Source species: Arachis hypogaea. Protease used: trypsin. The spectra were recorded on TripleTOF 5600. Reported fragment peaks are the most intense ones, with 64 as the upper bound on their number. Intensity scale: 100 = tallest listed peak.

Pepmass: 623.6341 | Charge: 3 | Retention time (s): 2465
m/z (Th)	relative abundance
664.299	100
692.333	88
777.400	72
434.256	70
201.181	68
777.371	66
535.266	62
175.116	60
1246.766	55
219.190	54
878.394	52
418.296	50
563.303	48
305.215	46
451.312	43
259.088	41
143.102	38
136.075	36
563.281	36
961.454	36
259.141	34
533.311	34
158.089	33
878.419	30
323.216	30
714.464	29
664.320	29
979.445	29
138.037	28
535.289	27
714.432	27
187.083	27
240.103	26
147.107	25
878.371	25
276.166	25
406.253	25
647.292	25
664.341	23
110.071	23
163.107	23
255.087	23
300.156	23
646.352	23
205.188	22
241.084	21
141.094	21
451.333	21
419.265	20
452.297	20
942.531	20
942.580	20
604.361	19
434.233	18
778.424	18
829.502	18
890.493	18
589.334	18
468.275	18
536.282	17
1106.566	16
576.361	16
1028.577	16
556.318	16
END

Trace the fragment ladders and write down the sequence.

Converting the precursor at m/z 623.6341 (3+) to neutral mass gives 1867.880 Da.

Reading from the C-terminal end, the y series starts at water plus a proton (19.018):
y1 175.116: +156.098 = R
y2 276.166: +101.050 = T
y4 535.266: +259.100 = a gap consistent with C(+57.02) + V, or M + Q
y5 664.299: +129.033 = E
y6 777.400: +113.101 = L/I
y7 890.493: +113.093 = L/I
y9 1106.566: +216.073 = a gap consistent with D + T, or E + S
The gap from the last y ion to the whole peptide (MH+) is 762.32, which corresponds to a gap, left open

b series | from N-terminus | start H+ (1.007):
b1 434.256: +433.249 = E with the terminal +304.21
b2 563.303: +129.047 = E
b3 692.333: +129.030 = E
b(n) 878.394: +186.061 = a gap consistent with W, or A + D, or E + G
b(n) 979.445: +101.051 = T

The complement of y 1106.566 lies 71.00 from b 692.333: A
The complement of y 1106.566 lies 115.06 from b 878.394: D

Sequence with mass gaps: (+304.21)-EEEADTLLE<gap 259.100>TR. Read L as L or I.

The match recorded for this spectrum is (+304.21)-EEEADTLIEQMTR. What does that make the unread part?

QM accounts for the 259.100 gap (calc. 259.099).
Calculated mass 1867.914 Da; observed 1867.880 Da.

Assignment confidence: confident, 99%
Annotated peaks:
175.116 y1 +R
276.166 y2 +T
535.266 y4 +QM
664.299 y5 +E
777.400 y6 +I
890.493 y7 +L
1106.566 y9 +DT
434.256 b1 +(+304.21)-E
563.303 b2 +E
692.333 b3 +E
878.394 b5 +AD
979.445 b6 +T
259.141 y2-NH3
647.292 y5-NH3
961.454 b6-H2O
406.253 a1
664.341 a3
305.215 tag ion